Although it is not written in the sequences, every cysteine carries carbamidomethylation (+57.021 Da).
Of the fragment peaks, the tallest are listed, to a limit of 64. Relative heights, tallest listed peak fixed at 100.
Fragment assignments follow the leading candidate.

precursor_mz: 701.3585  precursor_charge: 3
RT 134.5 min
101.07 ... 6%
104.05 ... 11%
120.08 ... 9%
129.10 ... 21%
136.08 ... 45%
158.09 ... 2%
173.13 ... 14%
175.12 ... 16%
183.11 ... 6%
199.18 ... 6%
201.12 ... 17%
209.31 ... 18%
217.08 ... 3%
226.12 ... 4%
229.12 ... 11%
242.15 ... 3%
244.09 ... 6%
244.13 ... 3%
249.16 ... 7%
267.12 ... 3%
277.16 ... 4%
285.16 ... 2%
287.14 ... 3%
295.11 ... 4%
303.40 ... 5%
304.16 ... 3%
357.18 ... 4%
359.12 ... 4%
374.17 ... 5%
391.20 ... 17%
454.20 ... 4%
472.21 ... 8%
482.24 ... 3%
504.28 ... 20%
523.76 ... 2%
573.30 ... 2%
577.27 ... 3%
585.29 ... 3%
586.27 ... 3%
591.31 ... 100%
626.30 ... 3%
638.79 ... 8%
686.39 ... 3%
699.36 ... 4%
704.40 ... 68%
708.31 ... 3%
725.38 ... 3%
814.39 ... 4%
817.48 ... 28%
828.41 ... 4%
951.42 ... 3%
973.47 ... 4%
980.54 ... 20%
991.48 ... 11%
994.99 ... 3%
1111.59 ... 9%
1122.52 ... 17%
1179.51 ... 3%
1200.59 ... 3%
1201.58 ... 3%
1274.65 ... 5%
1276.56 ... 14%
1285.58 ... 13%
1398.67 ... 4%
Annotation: 101.07 is imm Q, 104.05 is imm M, 136.08 is imm Y, 158.09 is y1-NH3, 175.12 is y1, 201.12 is a2, 217.08 is SE internal, 229.12 is b2, 244.09 is DQ internal, 244.13 is y4-NH3++, 249.16 is YL-CO internal, 267.12 is YM-CO internal, 277.16 is YL internal, 287.14 is y2-NH3, 295.11 is YM internal, 304.16 is y2, 357.18 is b3, 359.12 is DQD internal, 374.17 is y3-NH3, 391.20 is y3, 454.20 is b4-H2O, 472.21 is b4, 504.28 is y4, 573.30 is y5-H2O, 585.29 is b5, 586.27 is KYMY internal, 591.31 is y5, 686.39 is y6-H2O, 704.40 is y6, 817.48 is y7, 828.41 is b7, 973.47 is b8-H2O, 980.54 is y8, 991.48 is b8, 994.99 is y16++, 1111.59 is y9, 1122.52 is b9, 1274.65 is y10, 1285.58 is b10, 1398.67 is b11
Assignment: LDQDLDKYMYLISLSER, 0.99
Calculated monoisotopic mass: 2101.0402 Da | Mass error: +6.4 ppm | Cleavages seen: 15 of 16 | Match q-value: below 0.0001 | Observed mass: 2101.054 Da | Order not shown by the fragments: D6-K7

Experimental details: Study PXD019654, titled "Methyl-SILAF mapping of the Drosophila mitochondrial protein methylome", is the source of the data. The biological material was derived from Drosophila melanogaster. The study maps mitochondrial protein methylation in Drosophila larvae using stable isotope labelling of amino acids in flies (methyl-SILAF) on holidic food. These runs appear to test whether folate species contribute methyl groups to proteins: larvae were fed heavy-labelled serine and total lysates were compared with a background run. Digestion enzyme: trypsin. Which fragmentation method? HCD.